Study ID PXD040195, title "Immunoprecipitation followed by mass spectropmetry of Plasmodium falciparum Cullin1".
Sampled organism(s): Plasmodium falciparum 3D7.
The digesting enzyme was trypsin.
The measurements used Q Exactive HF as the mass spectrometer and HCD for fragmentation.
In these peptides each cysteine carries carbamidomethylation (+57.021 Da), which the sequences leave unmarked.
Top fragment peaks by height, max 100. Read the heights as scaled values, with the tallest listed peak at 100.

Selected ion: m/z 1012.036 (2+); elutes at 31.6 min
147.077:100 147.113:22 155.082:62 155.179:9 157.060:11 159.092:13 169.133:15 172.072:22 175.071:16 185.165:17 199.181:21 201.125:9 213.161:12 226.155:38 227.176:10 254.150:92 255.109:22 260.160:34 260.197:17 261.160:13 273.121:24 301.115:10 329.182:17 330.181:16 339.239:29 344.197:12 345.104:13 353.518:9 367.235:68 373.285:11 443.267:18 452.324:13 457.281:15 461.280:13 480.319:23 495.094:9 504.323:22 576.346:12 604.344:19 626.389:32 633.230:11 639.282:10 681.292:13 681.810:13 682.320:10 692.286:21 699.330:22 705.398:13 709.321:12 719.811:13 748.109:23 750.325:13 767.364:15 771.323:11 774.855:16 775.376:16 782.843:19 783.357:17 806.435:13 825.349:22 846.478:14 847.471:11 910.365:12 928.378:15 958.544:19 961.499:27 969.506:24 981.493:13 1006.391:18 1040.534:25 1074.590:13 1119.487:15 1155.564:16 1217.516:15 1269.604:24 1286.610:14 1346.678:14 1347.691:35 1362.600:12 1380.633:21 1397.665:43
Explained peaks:
m/z 147.077: y1
m/z 260.160: y2
m/z 626.389: y6
m/z 344.197: b3
m/z 457.281: b4
m/z 604.344: b5
m/z 705.398: b6
m/z 806.435: b7
m/z 969.506: b8
m/z 1040.534: b9
m/z 1155.564: b10
m/z 1269.604: b11
m/z 1397.665: b12
m/z 699.330: b12^2
m/z 1380.633: b12-NH3
m/z 767.364: b14-H2O^2
m/z 576.346: a5
m/z 254.150: int PGV
m/z 301.115: int ADN
m/z 329.182: int SQI
m/z 367.235: int PGVL
m/z 480.319: int PGVLI
Possible peptides: {"KSQIFTTYADNQPGVLIQ": "very high"}
Mods: none; Chemical formula: C91H143N23O29; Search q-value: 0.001; Neutral mass: 2022.057 Da